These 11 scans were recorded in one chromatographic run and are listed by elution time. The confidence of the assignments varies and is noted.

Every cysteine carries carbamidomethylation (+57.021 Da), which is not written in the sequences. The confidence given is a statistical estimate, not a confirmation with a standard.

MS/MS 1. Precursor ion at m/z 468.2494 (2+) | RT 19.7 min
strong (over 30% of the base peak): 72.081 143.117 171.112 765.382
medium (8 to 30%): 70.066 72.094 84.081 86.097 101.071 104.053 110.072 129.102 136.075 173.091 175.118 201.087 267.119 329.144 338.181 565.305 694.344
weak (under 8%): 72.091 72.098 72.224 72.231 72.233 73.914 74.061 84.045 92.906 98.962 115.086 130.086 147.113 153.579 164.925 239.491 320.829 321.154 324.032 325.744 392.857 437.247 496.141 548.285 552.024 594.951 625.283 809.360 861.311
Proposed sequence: AVAEQVYR (0.99)
Modifications: none
Molecular formula: C41H66N12O13
Calculated monoisotopic mass: 934.4872 Da
Explained intensity: 60%
Bonds covered: 6 of 7
Order not fixed by the main ion series: A1-V2
Peak identities:
- y1 +R, 175.118
- y2 +Y, 338.181
- y3 +V, 437.247
- y4 +Q, 565.305
- y5 +E, 694.344
- y6 +A, 765.382
- b2 +AV, 171.112
- y2-NH3, 321.154
- a2, 143.117
- int AE-CO, 173.091
- int AE, 201.087
- int AEQ, 329.144
- Imm-V, 72.081
- Imm-E-H2O, 84.045
- Imm-Q, 101.071
- Imm-Y, 136.075

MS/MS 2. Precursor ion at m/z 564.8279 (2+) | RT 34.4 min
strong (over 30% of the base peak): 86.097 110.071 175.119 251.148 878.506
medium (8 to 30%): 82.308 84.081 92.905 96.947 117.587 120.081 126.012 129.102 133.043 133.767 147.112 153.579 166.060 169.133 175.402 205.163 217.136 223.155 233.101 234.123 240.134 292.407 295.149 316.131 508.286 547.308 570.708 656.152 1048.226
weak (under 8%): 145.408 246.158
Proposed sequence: LHGYTVLVAR (0.90)
Modifications: none
Molecular formula: C52H85N15O13
Calculated monoisotopic mass: 1127.6451 Da
Explained intensity: 47%
Bonds covered: 4 of 9
Order not fixed by the main ion series: G3-V8
Peak identities:
- y1 +R, 175.119
- y2 +A, 246.158
- y8, 878.506
- y9^2+ +H, 508.286
- b2 +LH, 251.148
- a2, 223.155
- Imm-L/I, 86.097
- Imm-H, 110.071

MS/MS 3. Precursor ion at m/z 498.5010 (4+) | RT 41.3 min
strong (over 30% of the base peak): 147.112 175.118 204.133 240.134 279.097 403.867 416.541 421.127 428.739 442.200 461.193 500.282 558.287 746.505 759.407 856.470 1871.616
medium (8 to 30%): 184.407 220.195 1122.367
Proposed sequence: GTKVDGIYDADPMKNPAAK (0.90)
Modifications: none
Molecular formula: C86H139N23O29S
Calculated monoisotopic mass: 1989.9830 Da
Explained intensity: 44%
Bonds covered: 5 of 18
Order not fixed by the main ion series: G1-G6, I7-D11, M13-K14, N15-A18
Peak identities:
- y1 +K, 147.112
- y5, 500.282
- y7 +MK, 759.407
- y8 +P, 856.470
- y8^2+, 428.739
- b6, 558.287
- int PAA, 240.134

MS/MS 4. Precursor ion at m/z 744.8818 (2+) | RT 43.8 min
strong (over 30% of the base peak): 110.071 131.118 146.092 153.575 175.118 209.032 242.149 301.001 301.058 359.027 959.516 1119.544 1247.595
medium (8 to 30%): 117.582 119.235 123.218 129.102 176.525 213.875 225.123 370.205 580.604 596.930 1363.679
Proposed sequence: LQQCPYRPASVAV (0.90)
Modifications: only the fixed ones
Molecular formula: C65H105N19O19S
Calculated monoisotopic mass: 1487.7555 Da
Explained intensity: 38%
Bonds covered: 3 of 12
Order not fixed by the main ion series: L1-Q2, P5-V13
Peak identities:
- y9, 959.516
- y10 +C, 1119.544
- y11 +Q, 1247.595
- b2 +LQ, 242.149
- b3 +Q, 370.205
- b2-NH3, 225.123

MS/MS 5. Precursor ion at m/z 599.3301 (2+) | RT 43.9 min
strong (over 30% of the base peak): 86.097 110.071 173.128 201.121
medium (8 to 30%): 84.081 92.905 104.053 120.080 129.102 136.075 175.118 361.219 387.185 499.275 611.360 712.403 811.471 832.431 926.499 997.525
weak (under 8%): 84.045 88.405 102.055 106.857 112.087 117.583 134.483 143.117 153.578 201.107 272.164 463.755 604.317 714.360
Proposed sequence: SIADVTHLSVR (0.99)
Modifications: none
Molecular formula: C51H88N16O17
Calculated monoisotopic mass: 1196.6513 Da
Explained intensity: 73%
Bonds covered: 7 of 10
Order not fixed by the main ion series: S1-I2, H7-L8, S9-V10
Peak identities:
- y1 +R, 175.118
- y3 +SV, 361.219
- y5 +HL, 611.360
- y6 +T, 712.403
- y7 +V, 811.471
- y8 +D, 926.499
- y8^2+, 463.755
- y9 +A, 997.525
- y9^2+, 499.275
- b2 +SI, 201.121
- b3 +A, 272.164
- b4 +D, 387.185
- a2, 173.128
- Imm-L/I, 86.097
- Imm-H, 110.071
- Imm-R-NH3, 112.087

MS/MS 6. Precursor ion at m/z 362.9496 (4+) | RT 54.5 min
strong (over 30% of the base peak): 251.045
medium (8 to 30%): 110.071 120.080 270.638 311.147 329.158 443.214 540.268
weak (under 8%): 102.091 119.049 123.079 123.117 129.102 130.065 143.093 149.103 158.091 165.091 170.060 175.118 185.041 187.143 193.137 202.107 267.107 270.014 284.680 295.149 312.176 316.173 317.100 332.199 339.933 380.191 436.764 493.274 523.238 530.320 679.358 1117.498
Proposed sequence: LLHEIFGVPMHR (0.90)
Modifications: none
Molecular formula: C67H105N19O15S
Calculated monoisotopic mass: 1447.7758 Da
Explained intensity: 32%
Bonds covered: 5 of 11
Order not fixed by the main ion series: L1-E4, I5-V8
Peak identities:
- y1 +R, 175.118
- y2 +H, 312.176
- y3 +M, 443.214
- y4 +P, 540.268
- y4^2+, 270.638
- b4, 493.274
- y1-NH3, 158.091
- y2-NH3, 295.149
- y4-NH3, 523.238
- int LHE, 380.191
- Imm-H, 110.071
- Imm-F, 120.080

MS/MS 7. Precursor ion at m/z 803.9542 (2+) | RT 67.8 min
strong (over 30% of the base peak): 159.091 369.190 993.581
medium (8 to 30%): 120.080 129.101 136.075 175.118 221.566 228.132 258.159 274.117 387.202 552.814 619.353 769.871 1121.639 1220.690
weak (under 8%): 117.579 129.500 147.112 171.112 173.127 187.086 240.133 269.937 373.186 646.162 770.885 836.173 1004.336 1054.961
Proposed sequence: LSWVQPASIHLTVR (0.90)
Modifications: none
Molecular formula: C74H119N21O19
Calculated monoisotopic mass: 1605.8991 Da
Explained intensity: 67%
Bonds covered: 4 of 13
Order not fixed by the main ion series: L1-W3, P6-V13
Peak identities:
- y1 +R, 175.118
- y9, 993.581
- y10 +Q, 1121.639
- b3 +LSW, 387.202
- y10-NH3^2+, 552.814
- b3-H2O, 369.190
- a2, 173.127
- int VQ, 228.132
- int SW, 274.117
- int SWV, 373.186
- int PASIHL, 619.353
- Imm-W, 159.091

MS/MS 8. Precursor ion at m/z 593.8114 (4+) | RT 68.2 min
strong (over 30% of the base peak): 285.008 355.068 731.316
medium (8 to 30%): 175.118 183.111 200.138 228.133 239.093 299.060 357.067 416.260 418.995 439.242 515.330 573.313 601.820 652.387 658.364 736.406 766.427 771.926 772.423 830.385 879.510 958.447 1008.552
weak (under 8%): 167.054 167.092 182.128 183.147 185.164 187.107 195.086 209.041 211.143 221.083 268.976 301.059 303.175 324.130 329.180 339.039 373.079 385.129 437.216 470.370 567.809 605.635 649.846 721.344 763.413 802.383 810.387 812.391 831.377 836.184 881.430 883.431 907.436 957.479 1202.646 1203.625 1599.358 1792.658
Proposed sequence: KAESGEEVAGVLGHELNHVLQR (0.99)
Modifications: none
Molecular formula: C101H166N32O34
Calculated monoisotopic mass: 2371.2244 Da
Explained intensity: 47%
Bonds covered: 17 of 21
Order not fixed by the main ion series: K1-A2, S4-E7
Peak identities:
- y1 +R, 175.118
- y2 +Q, 303.175
- y3 +L, 416.260
- y4 +V, 515.330
- y5 +H, 652.387
- y6 +N, 766.427
- y7 +L, 879.510
- y8 +E, 1008.552
- y9^2+ +H, 573.313
- y10 +G, 1202.646
- y10^2+, 601.820
- y11^2+ +L, 658.364
- y11^3+, 439.242
- y13^2+ +GV, 736.406
- y14^2+ +A, 771.926
- b2 +KA, 200.138
- b3 +E, 329.180
- b7, 731.316
- b8 +V, 830.385
- b10 +AG, 958.447
- y11-NH3^2+, 649.846
- y14-NH3^2+, 763.413
- b2-H2O, 182.128
- b2-NH3, 183.111
- int GH-CO, 167.092
- int GH, 195.086
- int LN, 228.133
- int GHE, 324.130
- y14^2+ isotope, 772.423

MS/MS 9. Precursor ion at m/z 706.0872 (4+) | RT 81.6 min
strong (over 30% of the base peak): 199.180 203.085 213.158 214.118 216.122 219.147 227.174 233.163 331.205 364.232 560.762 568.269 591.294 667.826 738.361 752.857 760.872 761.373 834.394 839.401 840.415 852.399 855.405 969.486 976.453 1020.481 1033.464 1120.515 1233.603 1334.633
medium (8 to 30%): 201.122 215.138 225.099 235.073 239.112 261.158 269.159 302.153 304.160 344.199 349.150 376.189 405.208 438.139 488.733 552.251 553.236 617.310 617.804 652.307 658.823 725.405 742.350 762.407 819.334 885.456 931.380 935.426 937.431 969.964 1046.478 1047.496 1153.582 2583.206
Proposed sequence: LLHTLM[Oxidation]NESM[Oxidation]VWTLSGHTFWTER (0.99)
Modifications: oxidation on M6 and oxidation on M10
Molecular formula: C126H189N33O37S2
Calculated monoisotopic mass: 2820.3364 Da
Explained intensity: 40%
Bonds covered: 13 of 22
Order not fixed by the main ion series: T4-M6, N7-V11, S15-G16, E22-R23
Peak identities:
- y2 +ER, 304.160
- y3 +T, 405.208
- y4 +W, 591.294
- y5 +F, 738.361
- y6 +T, 839.401
- y7 +H, 976.453
- y7^2+, 488.733
- y9 +SG, 1120.515
- y9^2+, 560.762
- y10 +L, 1233.603
- y10^2+, 617.310
- y11 +T, 1334.633
- y11^2+, 667.826
- y12^2+ +W, 760.872
- b2 +LL, 227.174
- b3 +H, 364.232
- b6 +TLM[Oxidation], 725.405
- y9-NH3^2+, 552.251
- y11-H2O^2+, 658.823
- a2, 199.180
- y12^2+ isotope, 761.373

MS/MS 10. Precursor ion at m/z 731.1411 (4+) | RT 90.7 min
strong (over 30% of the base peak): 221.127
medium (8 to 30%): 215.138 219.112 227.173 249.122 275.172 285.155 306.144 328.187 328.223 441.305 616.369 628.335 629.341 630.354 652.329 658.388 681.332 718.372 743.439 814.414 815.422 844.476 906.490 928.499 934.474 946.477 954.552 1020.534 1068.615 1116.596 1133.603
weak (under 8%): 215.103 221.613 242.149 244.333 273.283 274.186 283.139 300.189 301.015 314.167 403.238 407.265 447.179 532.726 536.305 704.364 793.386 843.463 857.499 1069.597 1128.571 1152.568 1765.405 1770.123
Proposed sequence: TFGVQATEIKVEWGHAVNPQLVADALK (0.60)
Peak identities:
- y6, 616.369
- y8 +QL, 857.499
- y9 +P, 954.552
- y10 +N, 1068.615
- b2 +TF, 249.122
- b3 +G, 306.144
- a2, 221.127
- int GVQ, 285.155

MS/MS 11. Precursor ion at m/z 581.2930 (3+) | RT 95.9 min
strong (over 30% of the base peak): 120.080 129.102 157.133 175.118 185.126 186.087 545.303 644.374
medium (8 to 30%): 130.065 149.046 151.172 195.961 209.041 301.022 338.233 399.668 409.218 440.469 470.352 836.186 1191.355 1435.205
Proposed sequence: GQAADEALDQVVAALDR (0.90)
Modifications: none
Molecular formula: C72H120N22O28
Calculated monoisotopic mass: 1740.8642 Da
Explained intensity: 30%
Bonds covered: 4 of 16
Order not fixed by the main ion series: G1-Q2, A3-V11, A13-D16
Peak identities:
- y1 +R, 175.118
- y5, 545.303
- y6 +V, 644.374
- b2 +GQ, 186.087

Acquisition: The sample analysed here came from Nitrospira moscoviensis. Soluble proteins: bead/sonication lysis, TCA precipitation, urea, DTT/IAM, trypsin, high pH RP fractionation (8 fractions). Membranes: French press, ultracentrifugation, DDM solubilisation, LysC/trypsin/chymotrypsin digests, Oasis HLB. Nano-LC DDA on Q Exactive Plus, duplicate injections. Recorded for this sample: run type: fraction series; strain: M-1; genome: NZ_CP011801.1; material: cells; medium: NOB mineral salts medium with nitrite; setting: membrane bioreactor, steady state; extract: soluble protein fraction, high pH reversed-phase fractionated; fraction: high pH fraction 8. Protease used: trypsin.